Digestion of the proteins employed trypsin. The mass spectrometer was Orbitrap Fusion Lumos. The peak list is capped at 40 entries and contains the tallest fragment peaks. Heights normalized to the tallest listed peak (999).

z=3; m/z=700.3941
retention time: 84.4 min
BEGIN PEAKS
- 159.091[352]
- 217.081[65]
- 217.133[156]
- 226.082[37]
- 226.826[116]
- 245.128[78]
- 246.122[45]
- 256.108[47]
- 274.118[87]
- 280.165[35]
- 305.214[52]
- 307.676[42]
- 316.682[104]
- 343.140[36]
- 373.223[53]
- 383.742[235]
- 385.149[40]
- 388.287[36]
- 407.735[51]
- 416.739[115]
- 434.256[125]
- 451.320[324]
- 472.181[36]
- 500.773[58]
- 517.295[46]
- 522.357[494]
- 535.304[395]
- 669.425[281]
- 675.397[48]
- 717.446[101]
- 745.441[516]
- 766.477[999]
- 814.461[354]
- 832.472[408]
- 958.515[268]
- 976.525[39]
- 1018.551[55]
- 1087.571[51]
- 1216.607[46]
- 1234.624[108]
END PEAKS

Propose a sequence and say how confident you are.
[+304.2071]-ETPISWSEVPFAK[+304.2071], 99%

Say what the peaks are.
y1 = 451.32, y2 = 522.36, y3 = 669.43, y4 = 766.48, y4^2 = 383.74, b1 = 434.26, b2 = 535.30, b4 = 745.44, b5 = 832.47, b6 = 1018.55, b8 = 1234.62, b2-18 = 517.30, b5-18 = 814.46, b7-18 = 1087.57, b8-18 = 1216.61, a4 = 717.45, internal SE = 217.08, internal PF-28 = 217.13, internal PF = 245.13, internal SW-28 = 246.12, internal SW-18 = 256.11, internal SW = 274.12, imm W = 159.09, cleaved tag = 305.21

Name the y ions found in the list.
y1, y2, y3 and y4.

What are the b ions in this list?
b1, b2, b4, b5, b6 and b8.

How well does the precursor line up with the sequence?
m/z (calc) = 700.3938; error = +0.4 ppm.

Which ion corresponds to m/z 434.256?
m/z 434.256 corresponds to b1, i.e. the first residue (E), charge 1+.